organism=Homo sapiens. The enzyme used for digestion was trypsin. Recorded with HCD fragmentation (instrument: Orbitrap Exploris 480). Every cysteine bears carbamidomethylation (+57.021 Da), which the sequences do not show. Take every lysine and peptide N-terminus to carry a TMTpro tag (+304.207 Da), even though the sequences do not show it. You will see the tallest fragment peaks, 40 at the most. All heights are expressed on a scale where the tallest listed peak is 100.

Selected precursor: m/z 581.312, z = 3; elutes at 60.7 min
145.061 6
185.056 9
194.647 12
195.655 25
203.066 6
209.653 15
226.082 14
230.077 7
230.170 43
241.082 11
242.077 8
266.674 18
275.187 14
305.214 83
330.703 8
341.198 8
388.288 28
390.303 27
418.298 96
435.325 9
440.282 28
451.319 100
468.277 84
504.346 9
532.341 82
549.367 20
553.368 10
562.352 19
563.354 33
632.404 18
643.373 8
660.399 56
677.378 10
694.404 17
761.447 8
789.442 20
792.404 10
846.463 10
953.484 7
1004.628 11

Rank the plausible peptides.
LNQEGSDNEK [99%]

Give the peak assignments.
internal-GS = 145.061, internal-SD-18 = 185.056, internal-SD = 203.066, internal-DN = 230.077, whole tag = 305.214, a1 = 390.303, b1 = 418.298, y1 = 451.319, a2 = 504.346, b2 = 532.341, y2-18 = 562.352, a3 = 632.404, b3-17 = 643.373, b3 = 660.399, y3-17 = 677.378, y3 = 694.404, a4 = 761.447, b4 = 789.442, y4-17 = 792.404, b5 = 846.463, y6 = 953.484

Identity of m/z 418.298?
You are looking at b1 at m/z 418.298, which corresponds to the first residue (L), charge 1+.

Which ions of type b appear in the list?
b1, b2, b3, b4 and b5.

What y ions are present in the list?
y1, y3 and y6.